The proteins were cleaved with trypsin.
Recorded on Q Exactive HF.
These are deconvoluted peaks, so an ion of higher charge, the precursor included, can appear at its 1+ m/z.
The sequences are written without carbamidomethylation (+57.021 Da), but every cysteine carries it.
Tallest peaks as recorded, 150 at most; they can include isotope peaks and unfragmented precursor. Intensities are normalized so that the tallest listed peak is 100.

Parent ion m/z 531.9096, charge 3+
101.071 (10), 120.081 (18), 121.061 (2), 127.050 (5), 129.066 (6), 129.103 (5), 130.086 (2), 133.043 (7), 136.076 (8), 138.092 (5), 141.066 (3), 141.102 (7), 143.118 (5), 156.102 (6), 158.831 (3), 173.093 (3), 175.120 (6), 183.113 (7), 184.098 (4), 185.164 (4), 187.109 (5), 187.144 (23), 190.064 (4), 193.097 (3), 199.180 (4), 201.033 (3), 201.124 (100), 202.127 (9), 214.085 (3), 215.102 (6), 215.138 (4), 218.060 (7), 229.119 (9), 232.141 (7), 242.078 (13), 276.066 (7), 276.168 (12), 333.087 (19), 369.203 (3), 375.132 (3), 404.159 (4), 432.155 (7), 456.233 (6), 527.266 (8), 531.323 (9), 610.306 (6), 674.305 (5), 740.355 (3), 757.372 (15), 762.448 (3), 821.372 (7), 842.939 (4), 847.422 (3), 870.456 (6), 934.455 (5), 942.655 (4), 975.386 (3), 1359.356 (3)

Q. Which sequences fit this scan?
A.
1. DLGCDVIFM(+15.99)ASHGR (confident, 99%)

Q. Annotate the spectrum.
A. imm. F 120.081 | imm. C(cam) 133.043 | y1 175.120 | a2 201.124 | a2 iso1 202.127 | b2 229.119 | y2 232.141 | int. GCD 333.087 | y3 369.203 | int. CDV 375.132 | int. GCDV 432.155 | y4 456.233 | y5 527.266 | y6-CH4SO 610.306 | y6 674.305 | y7-CH4SO 757.372 | y7 821.372 | y8-CH4SO 870.456 | y8 934.455

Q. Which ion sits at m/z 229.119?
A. The peak at m/z 229.119 is the ion b2, which here means the first 2 residues (DL), charge 1+.

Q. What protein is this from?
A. Universal stress protein (H16_A1211, Q0KCB9), residues 104 to 117.

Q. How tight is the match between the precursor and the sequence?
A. Error -0.4 ppm vs. calculated m/z 531.9098.